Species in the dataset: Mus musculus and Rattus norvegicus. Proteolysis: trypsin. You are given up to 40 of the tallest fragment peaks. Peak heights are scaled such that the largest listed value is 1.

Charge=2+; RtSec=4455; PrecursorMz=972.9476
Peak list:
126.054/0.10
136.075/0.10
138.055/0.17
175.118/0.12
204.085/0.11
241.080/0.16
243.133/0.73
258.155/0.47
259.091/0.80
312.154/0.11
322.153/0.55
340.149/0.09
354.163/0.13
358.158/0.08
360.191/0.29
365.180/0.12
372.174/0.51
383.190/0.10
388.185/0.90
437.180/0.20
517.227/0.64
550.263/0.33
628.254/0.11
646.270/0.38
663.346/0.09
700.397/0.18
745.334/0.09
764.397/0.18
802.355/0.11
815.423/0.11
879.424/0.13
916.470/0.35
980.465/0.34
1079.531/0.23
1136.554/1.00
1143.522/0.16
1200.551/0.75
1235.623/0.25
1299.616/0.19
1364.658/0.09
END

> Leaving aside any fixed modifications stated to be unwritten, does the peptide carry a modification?
Yep: cyclisation to pyroglutamate on the N-terminus and oxidation on M15.

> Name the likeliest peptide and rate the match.
1. [Gln->pyro-Glu]-QYLEEVGYTDTILDM[Oxidation]R, 99%

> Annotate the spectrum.
175.118 [y1], 322.153 [y2], 437.180 [y3], 550.263 [y4], 663.346 [y5], 764.397 [y6], 879.424 [y7], 980.465 [y8], 1143.522 [y9], 1200.551 [y10], 1299.616 [y11], 388.185 [b3], 517.227 [b4], 646.270 [b5], 745.334 [b6], 802.355 [b7], 258.155 [y2-CH4SO], 700.397 [y6-CH4SO], 815.423 [y7-CH4SO], 916.470 [y8-CH4SO], 1079.531 [y9-CH4SO], 1136.554 [y10-CH4SO], 1235.623 [y11-CH4SO], 1364.658 [y12-CH4SO], 628.254 [b5-H2O], 360.191 [a3], 241.080 [EE-H2O internal], 243.133 [LE internal], 259.091 [EE internal], 340.149 [EEV-H2O internal], 354.163 [LEE-H2O internal], 358.158 [EEV internal], 372.174 [LEE internal], 136.075 [imm Y]

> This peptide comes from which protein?
Striatin-4 (Strn4, P58404, Mus musculus), residues 180 to 195 (not unique: other genes encoding it, 2).

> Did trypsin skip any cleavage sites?
Zero missed sites.

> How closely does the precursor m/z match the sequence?
Expected m/z 972.9484; deviation -0.8 ppm.